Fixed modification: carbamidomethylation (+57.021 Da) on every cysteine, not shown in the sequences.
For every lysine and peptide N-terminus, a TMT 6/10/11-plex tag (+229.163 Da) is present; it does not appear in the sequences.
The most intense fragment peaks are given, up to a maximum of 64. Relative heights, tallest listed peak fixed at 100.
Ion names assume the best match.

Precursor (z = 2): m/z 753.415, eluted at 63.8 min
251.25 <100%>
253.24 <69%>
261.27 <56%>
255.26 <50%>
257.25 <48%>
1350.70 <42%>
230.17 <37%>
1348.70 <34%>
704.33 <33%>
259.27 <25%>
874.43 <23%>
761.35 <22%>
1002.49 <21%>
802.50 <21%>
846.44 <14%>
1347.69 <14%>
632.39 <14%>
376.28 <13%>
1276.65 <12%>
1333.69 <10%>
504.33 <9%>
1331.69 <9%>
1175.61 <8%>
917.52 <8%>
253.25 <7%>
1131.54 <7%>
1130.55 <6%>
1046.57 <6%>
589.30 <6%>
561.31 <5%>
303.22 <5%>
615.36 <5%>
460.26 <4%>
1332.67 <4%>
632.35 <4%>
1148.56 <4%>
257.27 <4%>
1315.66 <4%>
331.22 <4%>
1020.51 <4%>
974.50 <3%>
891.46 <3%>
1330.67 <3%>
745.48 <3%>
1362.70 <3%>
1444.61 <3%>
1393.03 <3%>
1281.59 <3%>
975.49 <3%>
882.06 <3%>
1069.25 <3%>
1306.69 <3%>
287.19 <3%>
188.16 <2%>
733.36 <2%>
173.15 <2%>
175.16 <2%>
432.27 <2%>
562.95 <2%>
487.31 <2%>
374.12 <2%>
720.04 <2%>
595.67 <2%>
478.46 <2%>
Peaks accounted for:
* 230.17 = tag ion
* 303.22 = a1
* 331.22 = b1
* 374.12 = int(EED)
* 376.28 = y1
* 432.27 = a2
* 460.26 = b2
* 487.31 = y2-NH3
* 504.33 = y2
* 561.31 = a3
* 589.30 = b3
* 615.36 = y3-NH3
* 632.39 = y3
* 704.33 = b4
* 733.36 = a5
* 745.48 = y4
* 761.35 = b5
* 802.50 = y5
* 846.44 = a6
* 874.43 = b6
* 917.52 = y6
* 974.50 = a7
* 1002.49 = b7
* 1046.57 = y7
* 1130.55 = b8
* 1131.54 = b8 13C
* 1175.61 = y8
Peptide call: TEEDGIQQK
Conf.: confident, 99%
Modifications: only the fixed ones; Molecular formula: C58[13C]8H110N14[15N]2O23; Explained intensity: 34%; Bonds covered: 8 of 8; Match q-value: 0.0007; Protein: Rootletin (MGAL_10B000947, A0A8B6DRF6); Location: 46-54; Species: Mytilus galloprovincialis; Stretches of unproven order: none

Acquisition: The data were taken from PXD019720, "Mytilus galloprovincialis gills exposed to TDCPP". The analysed material came from Mytilus galloprovincialis. Protein cleavage by trypsin. Acquisition was done on LTQ Orbitrap Elite.